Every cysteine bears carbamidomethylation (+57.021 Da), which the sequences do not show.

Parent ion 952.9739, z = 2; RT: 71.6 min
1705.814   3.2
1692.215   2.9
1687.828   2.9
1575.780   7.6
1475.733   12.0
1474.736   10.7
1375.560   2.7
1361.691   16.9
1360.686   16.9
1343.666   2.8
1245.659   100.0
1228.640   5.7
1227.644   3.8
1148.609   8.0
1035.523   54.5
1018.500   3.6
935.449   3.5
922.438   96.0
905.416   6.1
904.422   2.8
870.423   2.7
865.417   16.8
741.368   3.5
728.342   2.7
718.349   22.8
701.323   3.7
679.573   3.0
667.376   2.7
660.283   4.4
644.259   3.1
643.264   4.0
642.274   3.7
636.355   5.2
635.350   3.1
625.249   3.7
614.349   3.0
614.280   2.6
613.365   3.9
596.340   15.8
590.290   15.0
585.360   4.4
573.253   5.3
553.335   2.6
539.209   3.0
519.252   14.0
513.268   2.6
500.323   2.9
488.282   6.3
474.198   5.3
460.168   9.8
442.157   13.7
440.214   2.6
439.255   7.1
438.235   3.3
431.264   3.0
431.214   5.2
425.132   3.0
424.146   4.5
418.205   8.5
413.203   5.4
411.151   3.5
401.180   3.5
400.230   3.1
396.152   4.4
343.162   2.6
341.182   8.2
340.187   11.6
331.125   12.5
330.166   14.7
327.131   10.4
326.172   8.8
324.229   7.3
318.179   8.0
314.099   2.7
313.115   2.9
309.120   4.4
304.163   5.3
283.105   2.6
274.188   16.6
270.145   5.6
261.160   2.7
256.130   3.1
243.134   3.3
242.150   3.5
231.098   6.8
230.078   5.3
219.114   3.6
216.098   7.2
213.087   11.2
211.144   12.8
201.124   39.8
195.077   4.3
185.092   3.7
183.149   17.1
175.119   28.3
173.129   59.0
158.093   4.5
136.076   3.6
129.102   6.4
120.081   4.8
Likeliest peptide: SLETNDPILGFQATNER
Estimated probability: 0.99
Runners-up: none close
Monoisotopic mass: 1903.9276 Da; Mass error: +3.0 ppm; Share of listed intensity explained: 78%; Bonds covered: 15 of 16; Measured neutral mass: 1903.933 Da
Ions assigned: 175.119 (y1); 304.163 (y2); 418.205 (y3); 519.252 (y4); 590.290 (y5); 718.349 (y6); 865.417 (y7); 922.438 (y8); 1035.523 (y9); 1148.609 (y10); 1245.659 (y11); 1360.686 (y12); 1474.736 (y13); 1575.780 (y14); 201.124 (b2); 330.166 (b3); 431.214 (b4); 660.283 (b6); 870.423 (b8); 158.093 (y1-NH3); 401.180 (y3-NH3); 701.323 (y6-NH3); 904.422 (y8-H2O); 905.416 (y8-NH3); 1018.500 (y9-NH3); 1227.644 (y11-H2O); 1228.640 (y11-NH3); 1343.666 (y12-NH3); 413.203 (b4-H2O); 642.274 (b6-H2O); 643.264 (b6-NH3); 173.129 (a2); 183.149 (internal-PI-CO); 185.092 (internal-DP-CO); 211.144 (internal-PI); 213.087 (internal-DP); 216.098 (internal-TN); 230.078 (internal-ND); 231.098 (internal-ET); 243.134 (internal-LE); 313.115 (internal-TND-H2O); 318.179 (internal-LGF); 324.229 (internal-PIL); 326.172 (internal-DPI); 327.131 (internal-NDP); 331.125 (internal-TND); 431.264 (internal-ILGF); 439.255 (internal-DPIL); 440.214 (internal-NDPI); 460.168 (internal-ETND); 120.081 (imm(F)); 1361.691 (y12 M+1); 1475.733 (y13 M+1)

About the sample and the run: The sample was sourced from Homo sapiens. Conditions of this sample: clinical group: histologically normal; time: fetal; material: liver; extract: basic reversed-phase peptide fractionation; method: basic reversed-phase fractionation, LTQ Orbitrap Elite; fraction: 04. Precursor fragmentation: HCD.